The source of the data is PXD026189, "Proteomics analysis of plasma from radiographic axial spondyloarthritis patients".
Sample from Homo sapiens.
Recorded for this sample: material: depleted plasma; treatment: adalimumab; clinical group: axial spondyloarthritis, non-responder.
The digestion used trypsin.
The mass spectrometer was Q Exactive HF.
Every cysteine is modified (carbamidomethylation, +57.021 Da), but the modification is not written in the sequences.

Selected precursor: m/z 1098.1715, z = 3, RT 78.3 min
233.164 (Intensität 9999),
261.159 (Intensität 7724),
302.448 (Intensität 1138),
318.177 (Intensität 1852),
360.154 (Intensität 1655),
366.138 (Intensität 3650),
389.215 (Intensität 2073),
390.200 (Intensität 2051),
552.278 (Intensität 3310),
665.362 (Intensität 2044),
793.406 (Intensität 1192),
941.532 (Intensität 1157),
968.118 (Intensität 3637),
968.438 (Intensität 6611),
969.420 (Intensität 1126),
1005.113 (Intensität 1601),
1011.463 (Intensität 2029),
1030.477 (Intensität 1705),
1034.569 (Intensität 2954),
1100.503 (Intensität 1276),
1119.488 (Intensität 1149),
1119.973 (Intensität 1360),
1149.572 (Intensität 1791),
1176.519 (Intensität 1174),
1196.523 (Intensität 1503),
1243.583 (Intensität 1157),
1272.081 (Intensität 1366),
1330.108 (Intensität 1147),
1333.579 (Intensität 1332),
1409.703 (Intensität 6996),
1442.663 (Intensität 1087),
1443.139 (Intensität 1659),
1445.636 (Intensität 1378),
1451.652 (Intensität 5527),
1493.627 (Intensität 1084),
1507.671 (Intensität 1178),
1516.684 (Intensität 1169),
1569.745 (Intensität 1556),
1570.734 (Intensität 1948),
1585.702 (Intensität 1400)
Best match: FLEPFDIDDHQ(deam)QVHCPYDQLQIYANGK with an M+1 precursor
Posterior probability: 50%
Next best: FLEPFDIDDHQQ(deam)VHCPYDQLQIYANGK with an M+1 precursor (40%)
Protein: Complement C1r subcomponent (C1R, P00736)
Residues: 236-262
Protein's organism: Homo sapiens
Observed mass: 3291.493 Da (M+1 peak)
Peak annotations (first sequence): 233.164 a2; 261.159 b2; 1409.703 y12; 1451.652 y24++; 552.278 y5; 1034.569 y9; 389.215 y4; 390.200 b3; 665.362 y6; 1570.734 y13 isotope; 318.177 y3; 1149.572 y10; 1443.139 b23-H2O++; 360.154 int(PFD); 1569.745 y13; 1585.702 b13; 1272.081 y21++; 1100.503 y18++; 793.406 y7; 1507.671 y25-NH3++; 1442.663 y24-H2O++